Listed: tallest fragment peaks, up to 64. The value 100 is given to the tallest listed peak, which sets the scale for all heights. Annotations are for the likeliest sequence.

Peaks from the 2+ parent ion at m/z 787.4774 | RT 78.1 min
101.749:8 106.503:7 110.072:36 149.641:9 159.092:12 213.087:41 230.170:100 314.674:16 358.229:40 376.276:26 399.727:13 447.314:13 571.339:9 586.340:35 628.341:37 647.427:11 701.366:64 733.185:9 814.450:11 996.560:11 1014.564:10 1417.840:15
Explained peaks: whole tag = 230.170; b4 = 701.366; b1 = 358.229; b3 = 586.340; y1 = 376.276; y2 = 447.314; b5 = 814.450; y4 = 647.427; b7-H2O = 996.560; b7 = 1014.564
Shortlist:
#1 (tmt)-QIDDILSIAK(tmt), 0.99
Modifications: a TMT 6/10/11-plex tag on the N-terminus and a TMT 6/10/11-plex tag on K10 | Mass error: -5.7 ppm | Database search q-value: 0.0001 | Protein: Aldo-keto reductase family 1 member A1-A (akr1a1a, Q6AZW2) | Location: 167-176 | Taxon: Danio rerio | Order not shown by the fragments: I2-D3

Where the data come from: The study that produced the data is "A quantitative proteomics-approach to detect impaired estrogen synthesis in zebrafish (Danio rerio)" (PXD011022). The sample derives from Danio rerio. Conditions of this sample: material: liver; time: 21 days exposure. The protease used was trypsin. The experiment used Q Exactive as its mass spectrometer.